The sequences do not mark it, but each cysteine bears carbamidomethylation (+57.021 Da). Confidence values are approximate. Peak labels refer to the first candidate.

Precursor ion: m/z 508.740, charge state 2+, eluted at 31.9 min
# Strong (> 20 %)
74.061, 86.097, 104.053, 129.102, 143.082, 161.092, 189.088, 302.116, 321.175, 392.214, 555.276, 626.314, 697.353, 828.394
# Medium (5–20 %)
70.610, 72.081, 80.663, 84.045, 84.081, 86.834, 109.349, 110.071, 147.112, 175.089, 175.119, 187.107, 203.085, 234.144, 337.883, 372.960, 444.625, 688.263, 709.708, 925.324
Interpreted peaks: a1 at 74.061; Imm-K-NH3 at 84.081; Imm-M at 104.053; y1-H2O at 129.102; int. AA at 143.082; y1 at 147.112; a2 at 161.092; int. MA-CO at 175.089; b2 at 189.088; int. MA at 203.085; y2 at 234.144; b3-H2O at 302.116; y3 at 321.175; y4 at 392.214; y5 at 555.276; y6 at 626.314; y7 at 697.353; y8 at 828.394
Likeliest peptide: TSMAAYASSK
Reliability: confident, 99%
Mods: none; Elemental formula: C42H69N11O16S; Calculated mass: 1015.4644 Da; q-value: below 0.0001; From protein: 2,3-dihydro-2,3-dihydroxybenzoate dehydrogenase (BATR1942_13820, A0ABN3ZC78); Neutral mass: 1015.465 Da; Order not shown by the fragments: T1-S2

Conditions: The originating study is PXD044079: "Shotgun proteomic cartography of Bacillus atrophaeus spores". Source organism: Bacillus atrophaeus ATCC 9372. Conditions of this sample: strain: ATCC 9372; material: spores; extract: SDS-PAGE single band, trypsin digest. Proteolysis: trypsin. The peptides were measured on Q Exactive HF.